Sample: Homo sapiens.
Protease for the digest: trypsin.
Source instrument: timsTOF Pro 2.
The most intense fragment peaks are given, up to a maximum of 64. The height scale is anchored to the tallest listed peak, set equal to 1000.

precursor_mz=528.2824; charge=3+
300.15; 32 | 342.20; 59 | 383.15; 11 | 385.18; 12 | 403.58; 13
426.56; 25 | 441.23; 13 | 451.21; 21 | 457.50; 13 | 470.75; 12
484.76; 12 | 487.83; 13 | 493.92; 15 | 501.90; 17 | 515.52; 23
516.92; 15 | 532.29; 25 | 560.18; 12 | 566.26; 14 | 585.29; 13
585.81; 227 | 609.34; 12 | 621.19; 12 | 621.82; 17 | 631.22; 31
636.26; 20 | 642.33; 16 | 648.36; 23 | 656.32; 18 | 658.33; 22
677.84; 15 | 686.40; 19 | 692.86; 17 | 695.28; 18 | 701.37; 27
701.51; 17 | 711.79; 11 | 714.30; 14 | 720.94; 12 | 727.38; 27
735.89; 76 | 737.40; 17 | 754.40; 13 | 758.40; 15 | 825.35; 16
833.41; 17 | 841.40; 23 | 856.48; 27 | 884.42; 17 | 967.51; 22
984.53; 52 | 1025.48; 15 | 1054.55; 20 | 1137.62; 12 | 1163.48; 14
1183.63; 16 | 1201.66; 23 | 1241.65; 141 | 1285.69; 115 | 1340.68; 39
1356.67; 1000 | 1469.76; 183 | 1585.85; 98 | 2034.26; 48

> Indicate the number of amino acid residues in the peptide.
Length: 15 residues.

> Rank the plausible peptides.
* LLDAWQGRPGASVGR (99%)

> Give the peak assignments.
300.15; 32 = unassigned | 342.20; 59 = b3 | 383.15; 11 = unassigned | 385.18; 12 = unassigned | 403.58; 13 = unassigned
426.56; 25 = unassigned | 441.23; 13 = unassigned | 451.21; 21 = unassigned | 457.50; 13 = unassigned | 470.75; 12 = b8^2
484.76; 12 = unassigned | 487.83; 13 = unassigned | 493.92; 15 = unassigned | 501.90; 17 = unassigned | 515.52; 23 = unassigned
516.92; 15 = unassigned | 532.29; 25 = unassigned | 560.18; 12 = unassigned | 566.26; 14 = unassigned | 585.29; 13 = unassigned
585.81; 227 = y11^2 | 609.34; 12 = unassigned | 621.19; 12 = unassigned | 621.82; 17 = unassigned | 631.22; 31 = unassigned
636.26; 20 = unassigned | 642.33; 16 = unassigned | 648.36; 23 = unassigned | 656.32; 18 = unassigned | 658.33; 22 = unassigned
677.84; 15 = unassigned | 686.40; 19 = unassigned | 692.86; 17 = unassigned | 695.28; 18 = unassigned | 701.37; 27 = unassigned
701.51; 17 = unassigned | 711.79; 11 = unassigned | 714.30; 14 = unassigned | 720.94; 12 = unassigned | 727.38; 27 = b6
735.89; 76 = unassigned | 737.40; 17 = unassigned | 754.40; 13 = unassigned | 758.40; 15 = unassigned | 825.35; 16 = unassigned
833.41; 17 = unassigned | 841.40; 23 = unassigned | 856.48; 27 = y9 | 884.42; 17 = unassigned | 967.51; 22 = y10-NH3
984.53; 52 = y10 | 1025.48; 15 = unassigned | 1054.55; 20 = unassigned | 1137.62; 12 = unassigned | 1163.48; 14 = unassigned
1183.63; 16 = unassigned | 1201.66; 23 = unassigned | 1241.65; 141 = y12 | 1285.69; 115 = unassigned | 1340.68; 39 = unassigned
1356.67; 1000 = y13 | 1469.76; 183 = y14 | 1585.85; 98 = unassigned | 2034.26; 48 = unassigned